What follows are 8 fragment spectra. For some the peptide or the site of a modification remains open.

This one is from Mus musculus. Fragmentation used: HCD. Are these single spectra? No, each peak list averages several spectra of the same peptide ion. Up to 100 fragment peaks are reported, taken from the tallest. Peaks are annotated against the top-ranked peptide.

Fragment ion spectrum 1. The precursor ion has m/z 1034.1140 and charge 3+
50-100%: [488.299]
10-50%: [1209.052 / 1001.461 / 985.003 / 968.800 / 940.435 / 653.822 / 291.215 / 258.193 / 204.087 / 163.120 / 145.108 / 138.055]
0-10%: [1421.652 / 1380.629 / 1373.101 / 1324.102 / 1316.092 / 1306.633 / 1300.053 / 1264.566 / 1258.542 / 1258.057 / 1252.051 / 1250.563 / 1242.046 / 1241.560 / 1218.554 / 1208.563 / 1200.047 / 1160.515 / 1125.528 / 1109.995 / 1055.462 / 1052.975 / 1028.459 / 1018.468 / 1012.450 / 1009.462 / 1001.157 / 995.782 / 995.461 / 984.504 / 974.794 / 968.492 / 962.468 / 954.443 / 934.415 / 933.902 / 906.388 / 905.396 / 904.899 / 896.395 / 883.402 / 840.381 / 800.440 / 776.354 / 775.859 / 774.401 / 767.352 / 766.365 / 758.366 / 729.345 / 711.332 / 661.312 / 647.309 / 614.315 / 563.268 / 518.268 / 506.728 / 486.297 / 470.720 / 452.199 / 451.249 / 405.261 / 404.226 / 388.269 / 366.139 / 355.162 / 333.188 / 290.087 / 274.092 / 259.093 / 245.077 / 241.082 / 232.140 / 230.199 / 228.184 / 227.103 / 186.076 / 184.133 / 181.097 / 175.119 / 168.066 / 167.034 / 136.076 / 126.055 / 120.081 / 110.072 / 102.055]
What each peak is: y1+ +R (175.119); y2+ +G (232.140); y3+ +T (333.188); y4+ +A (404.226); y5+ +N (518.268); y6+ +E (647.309); y7+ +E (776.354); y8+ +E (905.396); y10+ +K[+144.1021]E (1306.633); y10++ (653.822); y11+ +D (1421.652); y11++ (711.332); y12++ +E (775.859); y13++ +E (840.381); y14++ +E (904.899); y15++ +V (954.443); y16++ +Q (1018.468); b1+ +[+144.1021]-L (258.193); b2+ +F (405.261); y12-NH3++ (767.352); y14-NH3++ (896.395); y16-H2O++ (1009.462); y17-H3PO4++ (1052.975); y18-H3PO4++ (1109.995); y19-H3PO4++ (1160.515); y20-H3PO4++ (1209.052); y22-H3PO4++ (1373.101); b3-H3PO4+ (488.299); b5-H2O+ (766.365); b6-H3PO4+ (800.440); a1+ (230.199); prec-H3PO4+++ (1001.461); internal EE-H2O (241.082); internal ED (245.077); internal EE (259.093); immonium E (102.055); immonium F (120.081); tag ion (145.108); y8+ iso1 (906.388)
Possible identities:
- [+144.1021]-LFT[+79.9663]PTNS[+79.9663]QVEEEDK[+144.1021]EEEENATGR 95%
Chemical formula: C117[13C]6H196N32[15N]2O55P2

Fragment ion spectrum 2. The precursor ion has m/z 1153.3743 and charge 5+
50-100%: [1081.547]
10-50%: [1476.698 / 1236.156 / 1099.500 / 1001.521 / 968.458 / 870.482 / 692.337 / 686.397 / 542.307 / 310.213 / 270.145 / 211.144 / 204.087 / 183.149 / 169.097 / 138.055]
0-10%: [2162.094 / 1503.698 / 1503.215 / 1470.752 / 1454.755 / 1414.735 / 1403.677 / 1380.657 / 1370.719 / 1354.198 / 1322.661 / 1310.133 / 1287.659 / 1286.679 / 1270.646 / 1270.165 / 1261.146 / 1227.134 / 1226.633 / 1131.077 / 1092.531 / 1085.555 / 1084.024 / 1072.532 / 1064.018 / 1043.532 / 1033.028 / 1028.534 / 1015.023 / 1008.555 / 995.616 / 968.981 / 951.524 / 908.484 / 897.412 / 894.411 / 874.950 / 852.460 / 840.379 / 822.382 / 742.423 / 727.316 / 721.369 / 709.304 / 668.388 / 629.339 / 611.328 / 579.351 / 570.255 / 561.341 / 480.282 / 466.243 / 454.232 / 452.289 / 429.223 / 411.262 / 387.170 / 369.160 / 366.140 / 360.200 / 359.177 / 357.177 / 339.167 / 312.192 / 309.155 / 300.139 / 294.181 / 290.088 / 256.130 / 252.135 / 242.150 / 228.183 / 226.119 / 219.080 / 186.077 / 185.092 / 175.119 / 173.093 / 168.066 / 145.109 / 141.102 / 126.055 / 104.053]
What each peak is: y1+ +R (175.119); y3+ +YQ (466.243); y5+ +PE (692.337); y7+ +AM (894.411); y13+ (1476.698); y14++ +K[+144.1021] (874.950); y16++ +TS (968.981); y18++ +GA (1033.028); y19+ +P (2162.094); y19++ (1081.547); y19+++ (721.369); y20++ +V (1131.077); y22++ +PL (1236.156); y23++ +T (1286.679); y25++ +PA (1370.719); b2+ +[+144.1021]-SQ (360.200); b5+ +S[+79.9663]LS (727.316); b7+ +LQ (968.458); b8+ +M (1099.500); b15++ (1064.018); b16++ +G (1092.531); y19-H2O++ (1072.532); y22-H2O++ (1227.134); y27-H2O++ (1470.752); b3-H3PO4+ (429.223); b4-H3PO4+ (542.307); b5-H3PO4+ (629.339); b5-H2O+ (709.304); b6-H3PO4+ (742.423); b6-H2O+ (822.382); b7-H3PO4+ (870.482); b8-H3PO4+ (1001.521); b15-H3PO4++ (1015.023); b16-H3PO4++ (1043.532); b16-NH3++ (1084.024); b20-H3PO4++ (1226.633); b21-H3PO4++ (1270.165); b21-H2O++ (1310.133); b23-H3PO4++ (1354.198); b25-H2O++ (1503.215); b25-NH3++ (1503.698); internal PA-CO (141.102); internal PA (169.097); internal TA (173.093); internal PL-CO (183.149); internal SP (185.092); internal PL (211.144); internal MS (219.080); internal PGA (226.119); internal LQ (242.150); internal GPP (252.135); internal ASP (256.130); internal PTA (270.145); internal TPL-H2O (294.181); internal PAM (300.139); internal PLV (310.213); internal TPL (312.192); internal PTAS (357.177); internal SPAM (387.170); internal TPLV (411.262); internal PPTAS (454.232); internal PATPL (480.282); internal PTQQD (570.255); internal PATPLV (579.351); internal PGATSK[+144.1021] (686.397); immonium M (104.053); tag ion (145.109); b21-H3PO4++ iso1 (1270.646)
Possible identities:
- [+144.1021]-SQS[+79.9663]LSLQMPTQQDWK[+144.1021]GPPTASPAMSPATPLVPGATSK[+144.1021]PGPAPYAMPEYQR 98%
Chemical formula: C244[13C]9H398N64[15N]3O78PS3
Protein match: AMP deaminase 3 (Ampd3, O08739)
Protein positions: 83-132
Species: Mus musculus

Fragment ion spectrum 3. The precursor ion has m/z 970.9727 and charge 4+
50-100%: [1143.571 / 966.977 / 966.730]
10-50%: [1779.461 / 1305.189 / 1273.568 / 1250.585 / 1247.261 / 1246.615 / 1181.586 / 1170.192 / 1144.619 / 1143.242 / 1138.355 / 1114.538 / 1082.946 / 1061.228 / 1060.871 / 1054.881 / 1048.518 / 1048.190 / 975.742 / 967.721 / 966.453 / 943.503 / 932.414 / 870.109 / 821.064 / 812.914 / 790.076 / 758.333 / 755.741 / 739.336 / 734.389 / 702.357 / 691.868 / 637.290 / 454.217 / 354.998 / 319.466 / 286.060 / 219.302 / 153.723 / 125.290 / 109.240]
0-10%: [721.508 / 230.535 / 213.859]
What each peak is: y7+ (1246.615); y22+++ (1143.242); b12-H2O++ (966.977); prec-H2O++++ (966.453); prec-NH3++++ (966.730); y22+++ iso1 (1143.571)
Possible identities:
- [+144.1021]-T[+79.9663]QNK[+144.1021]MENHNK[+144.1021]NVS[+79.9663]DRFVLS[+79.9663]EHHK[+144.1021]K[+144.1021] 60%

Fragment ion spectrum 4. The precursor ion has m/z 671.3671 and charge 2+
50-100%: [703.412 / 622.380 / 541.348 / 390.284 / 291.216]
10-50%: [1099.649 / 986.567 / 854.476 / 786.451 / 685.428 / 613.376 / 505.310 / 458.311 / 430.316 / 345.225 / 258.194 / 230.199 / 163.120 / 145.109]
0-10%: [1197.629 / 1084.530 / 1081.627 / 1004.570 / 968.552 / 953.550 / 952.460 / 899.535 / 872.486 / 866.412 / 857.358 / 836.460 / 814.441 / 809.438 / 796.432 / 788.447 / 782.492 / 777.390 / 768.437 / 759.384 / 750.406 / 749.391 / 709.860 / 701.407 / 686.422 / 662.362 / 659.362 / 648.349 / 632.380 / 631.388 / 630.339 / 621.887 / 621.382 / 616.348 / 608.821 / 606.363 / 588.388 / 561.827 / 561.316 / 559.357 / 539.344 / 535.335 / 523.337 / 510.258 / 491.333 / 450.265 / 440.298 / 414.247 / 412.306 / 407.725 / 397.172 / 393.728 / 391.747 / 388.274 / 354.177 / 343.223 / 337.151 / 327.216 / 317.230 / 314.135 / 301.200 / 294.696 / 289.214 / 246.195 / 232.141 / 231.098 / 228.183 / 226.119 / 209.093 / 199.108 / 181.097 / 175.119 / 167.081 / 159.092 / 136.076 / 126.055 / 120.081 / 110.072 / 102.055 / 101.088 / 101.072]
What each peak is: y1+ +K[+144.1021] (291.216); y2+ +V (390.284); y3+ +D (505.310); y4+ +T (606.363); y5+ +P (703.412); b1+ +[+144.1021]-L (258.194); b2+ +S (345.225); b3+ +L (458.311); b7+ (952.460); y6-H3PO4+ (786.451); y6-H2O+ (866.412); y6-H3PO4++ (393.728); y7-H3PO4+ (899.535); y7-H3PO4++ (450.265); y8-H3PO4+ (986.567); b2-H2O+ (327.216); b3-H2O+ (440.298); b4-H3PO4+ (541.348); b7-H3PO4+ (854.476); b8-H3PO4+ (953.550); a1+ (230.199); a2+ (317.230); a3+ (430.316); prec-H3PO4++ (622.380); prec-H2O++ (662.362); internal PT-H2O (181.097); internal PT (199.108); internal PTD (314.135); tag ion (145.109)
Possible identities:
- [+144.1021]-LSLT[+79.9663]PTDVK[+144.1021] 99%
Chemical formula: C51[13C]6H101N12[15N]2O20P
Protein match: Ataxin-2-like protein (Atxn2l, Q7TQH0)
Protein positions: 502-510
Species: Mus musculus

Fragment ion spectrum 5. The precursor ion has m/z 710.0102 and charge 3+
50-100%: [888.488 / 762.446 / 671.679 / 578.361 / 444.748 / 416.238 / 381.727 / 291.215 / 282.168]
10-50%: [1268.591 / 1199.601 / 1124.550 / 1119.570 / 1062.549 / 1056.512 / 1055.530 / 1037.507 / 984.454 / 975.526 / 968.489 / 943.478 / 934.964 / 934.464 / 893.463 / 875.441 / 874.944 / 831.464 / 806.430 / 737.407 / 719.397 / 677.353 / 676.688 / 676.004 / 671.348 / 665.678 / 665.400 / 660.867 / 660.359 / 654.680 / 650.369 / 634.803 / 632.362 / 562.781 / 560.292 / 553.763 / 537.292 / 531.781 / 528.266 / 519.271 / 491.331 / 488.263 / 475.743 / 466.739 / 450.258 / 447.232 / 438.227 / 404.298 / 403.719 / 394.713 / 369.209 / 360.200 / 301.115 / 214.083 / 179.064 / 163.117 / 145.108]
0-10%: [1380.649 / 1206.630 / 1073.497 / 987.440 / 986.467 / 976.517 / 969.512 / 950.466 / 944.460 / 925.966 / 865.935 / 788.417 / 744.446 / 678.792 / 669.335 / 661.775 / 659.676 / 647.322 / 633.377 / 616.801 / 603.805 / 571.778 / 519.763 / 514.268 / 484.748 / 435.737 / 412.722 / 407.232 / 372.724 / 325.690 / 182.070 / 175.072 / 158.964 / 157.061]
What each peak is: y1+ +K[+144.1021] (291.215); y2+ +I (404.298); y3+ +S (491.331); y4+ +S (578.361); y5+ +S (665.400); y6+ +P (762.446); y6++ (381.727); y8+ +GS[+79.9663] (986.467); y9+ +S (1073.497); b1+ +[+144.1021]-H (282.168); b3+ +PA (450.258); b4+ +S (537.292); b5+ +L (650.369); b5++ (325.690); b6+ +S (737.407); b6++ (369.209); b7++ +S (412.722); b9+ +SG (968.489); b9++ (484.748); b10+ +S (1055.530); b10++ (528.266); b11++ +S (571.778); y6-H2O+ (744.446); y6-H2O++ (372.724); y7-H3PO4+ (831.464); y7-H3PO4++ (416.238); y8-H3PO4+ (888.488); y8-H3PO4++ (444.748); y9-H3PO4+ (975.526); y9-H3PO4++ (488.263); y10-H3PO4+ (1062.549); y10-H3PO4++ (531.781); y11-H3PO4+ (1119.570); y11-H3PO4++ (560.292); y12-H3PO4++ (603.805); y13-H3PO4++ (647.322); y18-H3PO4++ (874.944); b4-H2O+ (519.271); b5-H2O+ (632.362); b6-H2O+ (719.397); b6-H2O++ (360.200); b7-H2O+ (806.430); b7-H2O++ (403.719); b8-H2O+ (893.463); b8-H2O++ (447.232); b9-H2O+ (950.466); b9-H2O++ (475.743); b10-H2O+ (1037.507); b11-H2O+ (1124.550); b11-H2O++ (562.781); b13-H3PO4+ (1268.591); b13-H3PO4++ (634.803); prec-H3PO4+++ (677.353); internal SS-H2O (157.061); internal SS (175.072); tag ion (145.108); y18-H3PO4++ iso1 (875.441); y9-H3PO4+ iso1 (976.517)
Possible identities:
- [+144.1021]-HPASLSSSGSSGS[+79.9663]PSSSIK[+144.1021] 99%
Chemical formula: C79[13C]6H143N24[15N]2O35P
Protein match: Protein TANC1 (Tanc1, Q0VGY8)
Protein positions: 1653-1671
Species: Mus musculus

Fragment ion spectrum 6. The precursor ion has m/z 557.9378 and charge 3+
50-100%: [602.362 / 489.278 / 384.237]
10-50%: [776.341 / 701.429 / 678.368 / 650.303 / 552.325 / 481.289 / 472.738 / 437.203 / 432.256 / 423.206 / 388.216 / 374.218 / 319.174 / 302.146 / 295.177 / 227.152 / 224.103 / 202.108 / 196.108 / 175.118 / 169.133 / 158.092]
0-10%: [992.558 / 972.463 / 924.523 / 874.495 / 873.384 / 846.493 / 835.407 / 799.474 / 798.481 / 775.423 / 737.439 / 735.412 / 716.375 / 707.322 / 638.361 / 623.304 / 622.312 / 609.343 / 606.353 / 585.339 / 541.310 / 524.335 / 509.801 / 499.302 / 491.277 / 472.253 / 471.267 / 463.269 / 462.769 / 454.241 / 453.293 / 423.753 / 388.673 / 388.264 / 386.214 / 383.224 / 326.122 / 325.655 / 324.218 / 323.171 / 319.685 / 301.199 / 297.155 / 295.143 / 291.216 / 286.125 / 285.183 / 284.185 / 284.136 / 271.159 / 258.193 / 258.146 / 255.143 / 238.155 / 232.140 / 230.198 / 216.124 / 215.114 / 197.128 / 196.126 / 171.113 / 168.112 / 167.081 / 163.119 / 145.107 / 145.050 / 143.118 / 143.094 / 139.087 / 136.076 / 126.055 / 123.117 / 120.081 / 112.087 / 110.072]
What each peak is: y1+ +R (175.118); y2+ +G (232.140); y3+ +S (319.174); y4+ +I (432.256); y5+ +G (489.278); y6+ +L (602.362); y7+ +V (701.429); y8+ +P (798.481); b1+ +[+144.1021]-L (258.193); b5+ (650.303); b6+ +G (707.322); y1-NH3+ (158.092); y2-NH3+ (215.114); y3-NH3+ (302.146); y5-H2O+ (471.267); y5-NH3+ (472.253); y6-NH3+ (585.339); y10-H3PO4+ (924.523); y10-H3PO4++ (462.769); b3-H3PO4+ (384.237); b4-H3PO4+ (481.289); b5-H3PO4+ (552.325); b6-H3PO4+ (609.343); b7-H3PO4+ (776.341); b9-H3PO4+ (972.463); a1+ (230.198); a5+ (622.312); internal LG-CO (143.118); internal PV-CO (169.133); internal LG (171.113); internal PV (197.128); internal GIS (258.146); immonium R-NH3 (112.087); tag ion (145.107); y10-H3PO4++ iso1 (463.269); y8+ iso1 (799.474)
Possible identities:
- [+144.1021]-LGS[+79.9663]PAGS[+79.9663]PVLGISGR 99%
Chemical formula: C63[13C]3H116N19[15N]O26P2
Protein match: Diacylglycerol kinase theta (Dgkq, Q6P5E8)
Protein positions: 20-34
Species: Mus musculus

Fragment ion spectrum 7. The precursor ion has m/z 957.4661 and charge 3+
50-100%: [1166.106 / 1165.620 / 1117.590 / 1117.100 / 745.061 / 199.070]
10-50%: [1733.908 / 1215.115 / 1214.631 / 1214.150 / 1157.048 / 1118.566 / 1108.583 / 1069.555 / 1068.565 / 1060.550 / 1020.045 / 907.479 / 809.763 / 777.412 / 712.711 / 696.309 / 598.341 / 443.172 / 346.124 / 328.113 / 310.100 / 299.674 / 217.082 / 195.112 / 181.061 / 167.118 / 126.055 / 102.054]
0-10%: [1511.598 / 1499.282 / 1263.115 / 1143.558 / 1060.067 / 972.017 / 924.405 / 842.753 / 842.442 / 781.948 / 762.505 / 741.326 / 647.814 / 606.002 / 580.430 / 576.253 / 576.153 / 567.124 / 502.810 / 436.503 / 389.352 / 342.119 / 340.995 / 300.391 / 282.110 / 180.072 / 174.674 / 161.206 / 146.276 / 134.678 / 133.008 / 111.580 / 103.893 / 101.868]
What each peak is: no assignments
Possible identities: unknown

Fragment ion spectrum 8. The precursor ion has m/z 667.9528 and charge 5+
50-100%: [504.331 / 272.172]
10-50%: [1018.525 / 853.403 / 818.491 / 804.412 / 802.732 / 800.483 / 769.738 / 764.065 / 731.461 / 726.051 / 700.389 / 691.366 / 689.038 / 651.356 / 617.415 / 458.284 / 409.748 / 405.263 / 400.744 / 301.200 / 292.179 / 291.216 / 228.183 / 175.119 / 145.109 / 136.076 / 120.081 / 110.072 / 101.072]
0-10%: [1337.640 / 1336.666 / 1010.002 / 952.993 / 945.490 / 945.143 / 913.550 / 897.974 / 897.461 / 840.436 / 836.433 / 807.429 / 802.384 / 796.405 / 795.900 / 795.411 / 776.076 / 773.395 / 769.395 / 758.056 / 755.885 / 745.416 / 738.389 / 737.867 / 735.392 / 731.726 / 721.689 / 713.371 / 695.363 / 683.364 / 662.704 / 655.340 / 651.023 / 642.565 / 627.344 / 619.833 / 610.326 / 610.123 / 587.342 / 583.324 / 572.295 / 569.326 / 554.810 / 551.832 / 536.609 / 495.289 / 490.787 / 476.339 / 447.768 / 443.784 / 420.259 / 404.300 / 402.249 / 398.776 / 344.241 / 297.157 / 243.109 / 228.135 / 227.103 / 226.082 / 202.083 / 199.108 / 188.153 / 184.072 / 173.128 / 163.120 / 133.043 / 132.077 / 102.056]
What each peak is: y1+ +R (175.119); y2+ +P (272.172); y15++ (853.403); y18+++ +NAK[+144.1021] (721.689); b1+ +[+144.1021]-F (292.179); b2+ +I (405.263); b3+ +V (504.331); b4+ +L (617.415); b5+ +N (731.461); b6+ +S (818.491); y9-H3PO4++ (490.787); y10-H3PO4++ (554.810); y13-H3PO4++ (691.366); y14-H3PO4++ (755.885); y15-H3PO4++ (804.412); b6-H2O+ (800.483); a3+ (476.339); internal NS-H2O (184.072); internal PE-CO (199.108); internal NS (202.083); internal PE (227.103); internal LN (228.135); internal NQ (243.109); internal AK[+144.1021] (344.241); internal NAK[+144.1021] (458.284); immonium Q (101.072); immonium E (102.056); immonium F (120.081); tag ion (145.109)
Possible identities:
- [+144.1021]-FIVLNSLNQNAK[+144.1021]PEGSEQAELGRLS[+79.9663]PR 98%
Chemical formula: C136[13C]6H236N41[15N]2O47P
Protein match: B-cell lymphoma 6 protein homolog (Bcl6, P41183)
Protein positions: 381-407
Species: Mus musculus